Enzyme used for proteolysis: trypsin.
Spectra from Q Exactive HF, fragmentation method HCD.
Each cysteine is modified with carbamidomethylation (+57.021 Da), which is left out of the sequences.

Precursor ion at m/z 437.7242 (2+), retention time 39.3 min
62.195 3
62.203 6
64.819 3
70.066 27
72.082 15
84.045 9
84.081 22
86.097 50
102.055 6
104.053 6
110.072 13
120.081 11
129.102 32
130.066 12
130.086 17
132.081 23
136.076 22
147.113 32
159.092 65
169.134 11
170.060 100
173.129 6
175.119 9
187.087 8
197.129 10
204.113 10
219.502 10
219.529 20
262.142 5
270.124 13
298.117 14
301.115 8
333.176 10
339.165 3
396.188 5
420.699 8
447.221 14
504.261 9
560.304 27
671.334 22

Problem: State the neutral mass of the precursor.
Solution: 873.434 Da, obtained as 2 × (m/z − 1.00728).

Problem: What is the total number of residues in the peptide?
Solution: It has 7 residues.

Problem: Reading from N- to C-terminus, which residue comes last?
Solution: Lysine, K.

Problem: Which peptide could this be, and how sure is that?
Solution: {"WQLNGEK": 0.99}

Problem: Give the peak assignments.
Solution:
- 84.045: imm. E-H2O
- 84.081: imm. K-NH3
- 86.097: imm. L/I
- 102.055: imm. E
- 129.102: y1-H2O
- 130.086: y1-NH3
- 147.113: y1
- 159.092: imm. W
- 298.117: b2-NH3
- 301.115: internal NGE
- 333.176: y3
- 447.221: y4
- 560.304: y5
- 671.334: y6-NH3

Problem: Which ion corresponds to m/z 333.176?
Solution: The m/z 333.176 peak is y3, meaning the last 3 residues (GEK), charge 1+.

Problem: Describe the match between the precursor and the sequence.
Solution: The computed m/z is 437.7245; the error is therefore -0.7 ppm.